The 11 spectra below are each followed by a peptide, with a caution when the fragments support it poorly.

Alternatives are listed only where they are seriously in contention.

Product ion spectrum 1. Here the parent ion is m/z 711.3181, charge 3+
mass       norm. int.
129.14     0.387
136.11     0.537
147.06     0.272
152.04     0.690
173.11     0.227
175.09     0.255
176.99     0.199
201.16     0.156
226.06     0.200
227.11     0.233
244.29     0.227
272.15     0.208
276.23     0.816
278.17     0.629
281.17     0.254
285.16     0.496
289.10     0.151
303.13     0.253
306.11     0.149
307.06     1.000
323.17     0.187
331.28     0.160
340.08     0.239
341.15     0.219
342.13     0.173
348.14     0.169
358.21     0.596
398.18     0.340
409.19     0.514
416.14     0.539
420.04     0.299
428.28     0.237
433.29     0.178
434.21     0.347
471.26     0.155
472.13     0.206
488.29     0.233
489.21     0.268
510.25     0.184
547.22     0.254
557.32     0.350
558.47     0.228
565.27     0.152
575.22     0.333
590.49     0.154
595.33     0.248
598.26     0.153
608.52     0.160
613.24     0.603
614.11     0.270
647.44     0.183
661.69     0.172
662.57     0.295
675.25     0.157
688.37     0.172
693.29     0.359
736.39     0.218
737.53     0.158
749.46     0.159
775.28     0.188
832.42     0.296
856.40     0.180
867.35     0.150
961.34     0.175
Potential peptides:
- LSQSVHHGASS[Phospho]EGSLSPDTR (confidence 35%)
- LSQSVHHGAS[Phospho]SEGSLSPDTR (confidence 30%)
- LSQS[Phospho]VHHGASSEGSLSPDTR (confidence 20%)
- LS[Phospho]QSVHHGASSEGSLSPDTR (confidence 10%)
Species: Mus musculus
Peak annotations, taking the likeliest candidate: 175.09 [y1], 276.23 [y2], 488.29 [y4], 575.22 [y5], 688.37 [y6], 775.28 [y7], 832.42 [y8], 961.34 [y9], 608.52 [y11^2], 201.16 [b2], 416.14 [b4], 434.21 [b12^3], 398.18 [b4-H2O], 173.11 [a2]

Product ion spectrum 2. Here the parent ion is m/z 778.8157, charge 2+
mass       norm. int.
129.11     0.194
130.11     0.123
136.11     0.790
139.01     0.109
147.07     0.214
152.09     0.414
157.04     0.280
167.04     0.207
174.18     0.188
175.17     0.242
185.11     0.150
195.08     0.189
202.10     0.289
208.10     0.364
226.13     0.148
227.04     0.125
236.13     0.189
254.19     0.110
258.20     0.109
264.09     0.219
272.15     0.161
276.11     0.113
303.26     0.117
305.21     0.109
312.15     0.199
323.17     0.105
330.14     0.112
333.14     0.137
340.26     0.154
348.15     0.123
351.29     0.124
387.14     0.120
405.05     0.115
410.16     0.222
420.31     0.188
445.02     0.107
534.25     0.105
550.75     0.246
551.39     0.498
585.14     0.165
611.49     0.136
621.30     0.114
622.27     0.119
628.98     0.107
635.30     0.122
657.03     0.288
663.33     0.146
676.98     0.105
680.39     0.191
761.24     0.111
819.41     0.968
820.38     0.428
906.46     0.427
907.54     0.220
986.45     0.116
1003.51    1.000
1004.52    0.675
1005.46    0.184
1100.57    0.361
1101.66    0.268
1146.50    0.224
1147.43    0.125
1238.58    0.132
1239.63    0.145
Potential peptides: no peptide assigned

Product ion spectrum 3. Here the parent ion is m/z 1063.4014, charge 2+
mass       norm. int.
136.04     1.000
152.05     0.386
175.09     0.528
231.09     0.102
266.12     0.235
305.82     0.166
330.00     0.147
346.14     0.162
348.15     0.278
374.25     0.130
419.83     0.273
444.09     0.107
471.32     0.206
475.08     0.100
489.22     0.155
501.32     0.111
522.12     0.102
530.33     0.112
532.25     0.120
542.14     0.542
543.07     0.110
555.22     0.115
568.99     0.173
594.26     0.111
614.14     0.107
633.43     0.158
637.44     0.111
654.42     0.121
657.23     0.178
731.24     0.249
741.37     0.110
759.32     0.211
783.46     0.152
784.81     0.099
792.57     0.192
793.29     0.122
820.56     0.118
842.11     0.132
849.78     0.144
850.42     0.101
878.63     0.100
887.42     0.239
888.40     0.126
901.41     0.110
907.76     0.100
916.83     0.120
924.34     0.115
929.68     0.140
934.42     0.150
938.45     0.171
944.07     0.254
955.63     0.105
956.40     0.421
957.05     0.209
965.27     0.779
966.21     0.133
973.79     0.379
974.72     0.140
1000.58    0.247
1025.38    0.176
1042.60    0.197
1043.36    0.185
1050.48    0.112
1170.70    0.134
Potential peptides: not identified

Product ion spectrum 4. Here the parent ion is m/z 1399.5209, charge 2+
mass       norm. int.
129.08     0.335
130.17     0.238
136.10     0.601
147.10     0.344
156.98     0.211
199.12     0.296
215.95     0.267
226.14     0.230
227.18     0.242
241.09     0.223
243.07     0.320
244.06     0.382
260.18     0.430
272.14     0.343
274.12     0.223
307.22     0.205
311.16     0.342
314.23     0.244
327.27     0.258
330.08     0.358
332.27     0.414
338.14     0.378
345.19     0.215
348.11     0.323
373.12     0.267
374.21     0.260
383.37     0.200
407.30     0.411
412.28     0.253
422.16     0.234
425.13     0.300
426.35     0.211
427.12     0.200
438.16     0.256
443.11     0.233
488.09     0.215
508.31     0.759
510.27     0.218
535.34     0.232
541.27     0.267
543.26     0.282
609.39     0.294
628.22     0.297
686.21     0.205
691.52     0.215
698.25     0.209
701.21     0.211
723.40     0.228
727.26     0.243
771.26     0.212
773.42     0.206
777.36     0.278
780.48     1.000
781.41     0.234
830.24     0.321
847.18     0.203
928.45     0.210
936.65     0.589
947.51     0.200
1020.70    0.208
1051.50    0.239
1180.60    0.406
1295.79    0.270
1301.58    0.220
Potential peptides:
- NEEDS[Phospho]EGSSDEDEDEDGVGNTTFLK (confidence 55%)
- NEEDSEGS[Phospho]SDEDEDEDGVGNTTFLK (confidence 30%)
- NEEDSEGSS[Phospho]DEDEDEDGVGNTTFLK (confidence 15%)
Species: Mus musculus
Peak annotations, taking the likeliest candidate: 147.10 [y1], 260.18 [y2], 407.30 [y3], 508.31 [y4], 609.39 [y5], 723.40 [y6], 780.48 [y7], 936.65 [y9], 1051.50 [y10], 1180.60 [y11], 244.06 [b2], 373.12 [b3], 488.09 [b4], 129.08 [y1-H2O], 226.14 [b2-H2O], 227.18 [b2-NH3], 686.21 [b6-H3PO4], 830.24 [b8-H3PO4], 345.19 [a3], 781.41 [y7+i]

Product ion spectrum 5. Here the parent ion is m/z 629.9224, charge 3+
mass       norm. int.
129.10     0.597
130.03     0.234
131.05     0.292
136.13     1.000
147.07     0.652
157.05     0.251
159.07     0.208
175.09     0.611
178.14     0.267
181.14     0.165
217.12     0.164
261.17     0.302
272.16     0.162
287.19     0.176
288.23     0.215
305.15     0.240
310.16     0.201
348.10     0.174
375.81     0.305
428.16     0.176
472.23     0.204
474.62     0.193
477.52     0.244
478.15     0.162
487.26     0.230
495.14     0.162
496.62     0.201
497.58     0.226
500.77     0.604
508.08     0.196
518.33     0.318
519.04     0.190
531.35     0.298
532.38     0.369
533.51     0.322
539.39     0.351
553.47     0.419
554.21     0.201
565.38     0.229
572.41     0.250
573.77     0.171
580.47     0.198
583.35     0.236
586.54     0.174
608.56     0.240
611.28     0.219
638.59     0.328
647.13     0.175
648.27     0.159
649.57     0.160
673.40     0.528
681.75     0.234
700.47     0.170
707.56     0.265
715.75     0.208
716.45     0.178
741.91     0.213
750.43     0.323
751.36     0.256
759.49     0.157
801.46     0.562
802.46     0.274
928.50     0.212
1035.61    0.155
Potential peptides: none found

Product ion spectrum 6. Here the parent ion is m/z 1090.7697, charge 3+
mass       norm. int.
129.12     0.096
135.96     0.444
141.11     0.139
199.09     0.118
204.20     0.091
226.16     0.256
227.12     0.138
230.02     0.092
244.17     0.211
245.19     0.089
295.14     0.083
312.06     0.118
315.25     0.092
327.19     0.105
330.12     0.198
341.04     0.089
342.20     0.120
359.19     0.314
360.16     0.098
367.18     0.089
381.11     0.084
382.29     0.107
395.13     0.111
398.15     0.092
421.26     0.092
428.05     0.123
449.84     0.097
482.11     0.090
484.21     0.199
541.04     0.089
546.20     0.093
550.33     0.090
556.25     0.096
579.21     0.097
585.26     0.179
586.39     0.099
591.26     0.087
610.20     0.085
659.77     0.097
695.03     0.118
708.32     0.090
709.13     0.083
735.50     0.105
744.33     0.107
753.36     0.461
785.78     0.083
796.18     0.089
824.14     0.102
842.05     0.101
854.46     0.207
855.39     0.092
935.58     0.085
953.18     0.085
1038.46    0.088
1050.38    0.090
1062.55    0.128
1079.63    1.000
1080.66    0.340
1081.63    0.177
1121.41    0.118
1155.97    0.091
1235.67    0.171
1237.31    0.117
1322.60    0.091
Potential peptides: no reliable match

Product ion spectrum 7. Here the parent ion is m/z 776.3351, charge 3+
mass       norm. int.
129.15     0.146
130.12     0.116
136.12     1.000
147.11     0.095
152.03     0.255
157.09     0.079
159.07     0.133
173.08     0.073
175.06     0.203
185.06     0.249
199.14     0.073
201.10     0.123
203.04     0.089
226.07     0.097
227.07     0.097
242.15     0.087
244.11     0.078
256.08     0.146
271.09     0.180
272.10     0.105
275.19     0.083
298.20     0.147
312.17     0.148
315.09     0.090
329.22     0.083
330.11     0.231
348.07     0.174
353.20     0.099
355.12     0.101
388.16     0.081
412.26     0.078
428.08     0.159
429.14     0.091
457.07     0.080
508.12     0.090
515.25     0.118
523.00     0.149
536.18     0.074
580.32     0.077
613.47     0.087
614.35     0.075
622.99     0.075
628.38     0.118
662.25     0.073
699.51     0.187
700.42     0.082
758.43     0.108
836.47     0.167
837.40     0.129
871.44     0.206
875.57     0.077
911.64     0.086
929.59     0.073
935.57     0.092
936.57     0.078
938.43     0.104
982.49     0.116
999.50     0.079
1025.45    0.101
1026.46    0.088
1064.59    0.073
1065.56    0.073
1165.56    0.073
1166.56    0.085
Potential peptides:
- DSATSSS[Phospho]DTETTEVHALWGPR (confidence 15%)
- DSATSS[Phospho]SDTETTEVHALWGPR (confidence 15%)
- DSATS[Phospho]SSDTETTEVHALWGPR (confidence 15%)
- DSAT[Phospho]SSSDTETTEVHALWGPR (confidence 15%)
- another sequence or form (confidence 40%)
Peak annotations, taking the likeliest candidate: 136.12 [y2^2], 329.22 [y3], 515.25 [y4], 628.38 [y5], 699.51 [y6], 836.47 [y7], 935.57 [y8], 1064.59 [y9], 203.04 [b2], 157.09 [y1-H2O], 312.17 [y3-NH3], 185.06 [b2-H2O], 256.08 [b3-H2O], 175.06 [y1 or a2], 159.07 [imm. W], 700.42 [y6+i]

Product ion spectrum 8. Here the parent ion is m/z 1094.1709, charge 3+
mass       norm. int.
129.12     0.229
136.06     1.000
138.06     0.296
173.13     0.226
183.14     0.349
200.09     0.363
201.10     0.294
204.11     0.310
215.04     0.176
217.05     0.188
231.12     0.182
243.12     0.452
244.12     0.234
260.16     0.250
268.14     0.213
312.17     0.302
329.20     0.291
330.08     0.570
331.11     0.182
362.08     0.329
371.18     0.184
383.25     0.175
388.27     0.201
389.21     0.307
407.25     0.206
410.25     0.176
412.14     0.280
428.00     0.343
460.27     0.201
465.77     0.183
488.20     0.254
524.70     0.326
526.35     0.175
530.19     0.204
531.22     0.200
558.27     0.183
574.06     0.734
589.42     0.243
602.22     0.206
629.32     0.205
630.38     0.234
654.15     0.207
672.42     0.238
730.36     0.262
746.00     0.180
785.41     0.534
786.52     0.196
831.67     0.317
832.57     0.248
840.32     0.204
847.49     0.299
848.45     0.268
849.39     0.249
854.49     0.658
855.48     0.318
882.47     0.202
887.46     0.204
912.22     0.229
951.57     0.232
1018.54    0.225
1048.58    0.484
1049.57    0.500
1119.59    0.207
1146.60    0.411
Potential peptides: unassigned

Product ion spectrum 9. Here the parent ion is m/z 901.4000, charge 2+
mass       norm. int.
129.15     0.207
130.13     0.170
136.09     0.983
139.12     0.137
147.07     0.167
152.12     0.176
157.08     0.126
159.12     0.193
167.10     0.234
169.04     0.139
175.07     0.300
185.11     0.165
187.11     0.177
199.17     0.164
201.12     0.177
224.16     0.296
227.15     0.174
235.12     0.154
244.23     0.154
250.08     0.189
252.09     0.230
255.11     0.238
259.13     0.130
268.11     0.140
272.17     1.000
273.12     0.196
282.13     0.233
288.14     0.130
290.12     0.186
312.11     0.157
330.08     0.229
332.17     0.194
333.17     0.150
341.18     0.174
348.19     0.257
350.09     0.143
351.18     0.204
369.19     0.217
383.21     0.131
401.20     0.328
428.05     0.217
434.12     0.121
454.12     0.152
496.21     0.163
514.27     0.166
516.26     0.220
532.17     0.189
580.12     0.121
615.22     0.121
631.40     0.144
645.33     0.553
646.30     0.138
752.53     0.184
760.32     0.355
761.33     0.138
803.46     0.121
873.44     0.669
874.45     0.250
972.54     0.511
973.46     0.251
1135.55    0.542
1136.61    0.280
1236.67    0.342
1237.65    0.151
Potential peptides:
- VTS[Phospho]PTTYVLDEDEPR (confidence 80%)
- VTSPT[Phospho]TYVLDEDEPR (confidence 15%)
Species: Mus musculus
Peak annotations, taking the likeliest candidate: 175.07 [y1], 272.17 [y2], 401.20 [y3], 516.26 [y4], 645.33 [y5], 760.32 [y6], 873.44 [y7], 972.54 [y8], 1135.55 [y9], 1236.67 [y10], 201.12 [b2], 157.08 [y1-H2O], 383.21 [y3-H2O], 752.53 [y13-H3PO4^2], 350.09 [b3-H2O], 136.09 [imm. Y], 646.30 [y5+i], 761.33 [y6+i], 874.45 [y7+i], 973.46 [y8+i], 1136.61 [y9+i], 1237.65 [y10+i]

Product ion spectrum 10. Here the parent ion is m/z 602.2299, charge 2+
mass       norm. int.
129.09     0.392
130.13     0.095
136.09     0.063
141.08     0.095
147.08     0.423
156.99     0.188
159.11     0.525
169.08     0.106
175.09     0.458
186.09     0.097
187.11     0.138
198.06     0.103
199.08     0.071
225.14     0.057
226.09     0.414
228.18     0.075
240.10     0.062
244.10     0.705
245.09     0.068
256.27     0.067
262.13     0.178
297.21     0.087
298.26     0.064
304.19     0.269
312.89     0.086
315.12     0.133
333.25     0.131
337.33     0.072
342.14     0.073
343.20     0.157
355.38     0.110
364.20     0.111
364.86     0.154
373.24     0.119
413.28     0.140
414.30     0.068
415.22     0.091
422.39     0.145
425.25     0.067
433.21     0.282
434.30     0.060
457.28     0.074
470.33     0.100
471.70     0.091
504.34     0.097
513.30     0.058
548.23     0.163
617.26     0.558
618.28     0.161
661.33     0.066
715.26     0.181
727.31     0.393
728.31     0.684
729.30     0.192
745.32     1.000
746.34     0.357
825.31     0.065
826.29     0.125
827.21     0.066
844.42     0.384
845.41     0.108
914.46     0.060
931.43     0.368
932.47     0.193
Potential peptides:
- KGSSS[Phospho]EEDER (confidence 90%)
Formula: C42H71N14O25P
Theoretical neutral mass: 1202.4452 Da
Species: Mus musculus
Peak annotations: 175.09 [y1], 304.19 [y2], 548.23 [y4], 844.42 [y6], 931.43 [y7], 186.09 [b2], 156.99 [y1-H2O], 826.29 [y6-H2O], 457.28 [y7-H2O^2], 169.08 [b2-NH3], 256.27 [b3-NH3], 342.14 [b4-H2O], 343.20 [b4-NH3], 845.41 [y6+i], 932.47 [y7+i]

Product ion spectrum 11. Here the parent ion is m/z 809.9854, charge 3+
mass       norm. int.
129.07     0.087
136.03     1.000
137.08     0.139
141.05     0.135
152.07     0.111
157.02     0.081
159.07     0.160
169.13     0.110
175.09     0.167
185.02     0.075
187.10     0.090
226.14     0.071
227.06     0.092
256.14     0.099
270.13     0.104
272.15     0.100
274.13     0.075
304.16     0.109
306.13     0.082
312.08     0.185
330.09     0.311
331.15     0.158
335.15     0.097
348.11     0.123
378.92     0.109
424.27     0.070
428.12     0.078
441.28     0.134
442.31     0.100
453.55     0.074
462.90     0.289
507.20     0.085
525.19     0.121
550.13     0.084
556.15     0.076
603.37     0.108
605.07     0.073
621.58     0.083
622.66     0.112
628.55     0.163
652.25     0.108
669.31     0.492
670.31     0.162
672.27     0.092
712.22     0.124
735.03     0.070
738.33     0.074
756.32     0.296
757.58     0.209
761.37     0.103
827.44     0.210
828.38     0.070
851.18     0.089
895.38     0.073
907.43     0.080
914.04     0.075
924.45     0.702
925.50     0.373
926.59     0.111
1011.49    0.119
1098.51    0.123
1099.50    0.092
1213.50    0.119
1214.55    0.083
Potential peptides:
- VSTGDTS[Phospho]PCGTEDSSPASPMHER (confidence 75%)
- VSTGDT[Phospho]SPCGTEDSSPASPMHER (confidence 15%)
Species: Mus musculus
Peak annotations, taking the likeliest candidate: 175.09 [y1], 304.16 [y2], 441.28 [y3], 669.31 [y5], 335.15 [y5^2], 756.32 [y6], 378.92 [y6^2], 827.44 [y7], 924.45 [y8], 462.90 [y8^2], 1011.49 [y9], 1098.51 [y10], 1213.50 [y11], 672.27 [y12^2], 851.18 [y16^2], 187.10 [b2], 157.02 [y1-H2O], 424.27 [y3-NH3], 652.25 [y5-NH3], 738.33 [y6-H2O], 907.43 [y8-NH3], 169.13 [b2-H2O], 270.13 [b3-H2O], 159.07 [a2], 670.31 [y5+i], 828.38 [y7+i], 925.50 [y8+i], 1099.50 [y10+i], 1214.55 [y11+i]

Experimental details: The sample was sourced from Mus musculus. Source instrument: Orbitrap Fusion Lumos. Expect fragment mass errors of up to 0.5 m/z.